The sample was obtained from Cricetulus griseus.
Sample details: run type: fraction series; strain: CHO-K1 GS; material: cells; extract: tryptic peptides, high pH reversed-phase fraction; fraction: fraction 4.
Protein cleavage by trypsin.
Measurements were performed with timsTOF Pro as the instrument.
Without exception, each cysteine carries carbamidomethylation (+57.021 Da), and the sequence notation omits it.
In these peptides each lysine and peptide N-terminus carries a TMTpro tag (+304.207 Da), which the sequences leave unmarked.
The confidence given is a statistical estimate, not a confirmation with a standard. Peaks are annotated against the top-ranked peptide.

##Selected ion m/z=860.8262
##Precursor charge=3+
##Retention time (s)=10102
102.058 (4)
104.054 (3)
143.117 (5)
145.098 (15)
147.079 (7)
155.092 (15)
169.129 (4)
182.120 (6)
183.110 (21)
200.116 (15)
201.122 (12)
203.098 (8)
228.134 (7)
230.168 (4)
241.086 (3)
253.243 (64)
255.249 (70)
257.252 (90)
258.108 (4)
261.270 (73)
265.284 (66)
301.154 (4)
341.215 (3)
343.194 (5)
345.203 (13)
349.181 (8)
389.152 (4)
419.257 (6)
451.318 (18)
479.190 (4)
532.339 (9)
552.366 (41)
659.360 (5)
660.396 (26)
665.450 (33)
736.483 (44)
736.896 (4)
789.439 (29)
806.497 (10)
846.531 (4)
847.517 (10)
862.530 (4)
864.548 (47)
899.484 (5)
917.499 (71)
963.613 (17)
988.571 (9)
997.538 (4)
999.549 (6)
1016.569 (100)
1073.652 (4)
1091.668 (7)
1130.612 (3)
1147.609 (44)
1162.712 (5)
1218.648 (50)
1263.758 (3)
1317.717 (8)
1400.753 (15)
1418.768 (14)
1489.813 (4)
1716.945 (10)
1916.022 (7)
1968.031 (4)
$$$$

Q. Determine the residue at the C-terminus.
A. Residue: lysine (K).

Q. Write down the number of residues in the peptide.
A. It has 18 residues.

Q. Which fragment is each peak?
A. 451.318 [y1+] | 552.366 [y2+] | 665.450 [y3+] | 736.483 [y4+] | 864.548 [y5+] | 963.613 [y6+] | 1091.668 [y7+] | 1162.712 [y8+] | 1263.758 [y9+] | 419.257 [b1+] | 532.339 [b2+] | 660.396 [b3+] | 789.439 [b4+] | 917.499 [b5+] | 1016.569 [b6+] | 1147.609 [b7+] | 1218.648 [b8+] | 1317.717 [b9+] | 1418.768 [b10+] | 1489.813 [b11+] | 1716.945 [b13+] | 1916.022 [b15+] | 846.531 [y5-H2O+] | 847.517 [y5-NH3+] | 1073.652 [y7-H2O+] | 899.484 [b5-H2O+] | 999.549 [b6-NH3+] | 1400.753 [b10-H2O+] | 988.571 [a6+] | 201.122 [int(VT)] | 228.134 [int(QV)] | 258.108 [int(QE)] | 104.054 [imm. M]

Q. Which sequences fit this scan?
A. NLQEQVMAVTAQVQALTK
ID confidence: 99%